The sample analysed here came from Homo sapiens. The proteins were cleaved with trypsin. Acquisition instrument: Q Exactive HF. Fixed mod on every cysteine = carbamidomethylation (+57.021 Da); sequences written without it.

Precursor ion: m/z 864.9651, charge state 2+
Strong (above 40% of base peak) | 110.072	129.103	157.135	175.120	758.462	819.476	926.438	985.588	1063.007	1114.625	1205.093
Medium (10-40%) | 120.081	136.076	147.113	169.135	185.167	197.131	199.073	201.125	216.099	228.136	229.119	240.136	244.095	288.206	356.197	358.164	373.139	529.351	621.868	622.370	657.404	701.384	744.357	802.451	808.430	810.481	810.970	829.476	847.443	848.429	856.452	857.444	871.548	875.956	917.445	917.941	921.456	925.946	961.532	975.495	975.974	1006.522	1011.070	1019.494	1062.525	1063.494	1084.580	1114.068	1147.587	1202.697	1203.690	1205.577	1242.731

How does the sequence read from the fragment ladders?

In neutral form, the 2+ precursor at m/z 864.9651 has a mass of 1727.916 Da.

y fragments, read from the C-terminus, starting with one water and one proton (19.018):
y1 175.120: +156.102 = R
y2 288.206: +113.086 = L/I
y4 529.351: +241.145 = a gap (could be L/I + Q, in either order)
y5 657.404: +128.053 = Q
y6 758.462: +101.058 = T
y7 871.548: +113.086 = L/I
y8 985.588: +114.040 = N
y9 1114.625: +129.037 = E
y10 1242.731: +128.106 = K
Between the last y ion and the whole peptide (MH+): 486.19 = a gap (residues unknown)

b series, N-terminal residue first, counted from a proton (1.007):
b2 229.119: +228.112 = a gap (could be D + L/I, or E + V, or M + P, in either order)
b3 358.164: +129.045 = E
b? 744.357: +386.193 = a gap (residues unknown)

Between the cleavages of b 358.164 and y 1242.731, by the precursor mass: 129.04 = E

That gives <228.112>EEKENLTQ<241.145>LR; these steps do not settle the rest. L is written for L/I.

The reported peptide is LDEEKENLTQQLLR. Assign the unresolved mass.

228.112 = LD (calculated 228.111)
241.145 = QL (calculated 241.143)
Its calculated mass is 1727.905 Da, and the precursor gives 1727.916.

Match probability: 99%
Peak labels: y1 at 175.120, y2 at 288.206, y4 at 529.351, y5 at 657.404, y6 at 758.462, y7 at 871.548, y8 at 985.588, y9 at 1114.625, y10 at 1242.731, y10++ at 621.868, y13++ at 808.430, b2 at 229.119, b3 at 358.164, b6 at 744.357, a2 at 201.125, parent-NH3++ at 856.452, y10++ isotope at 622.370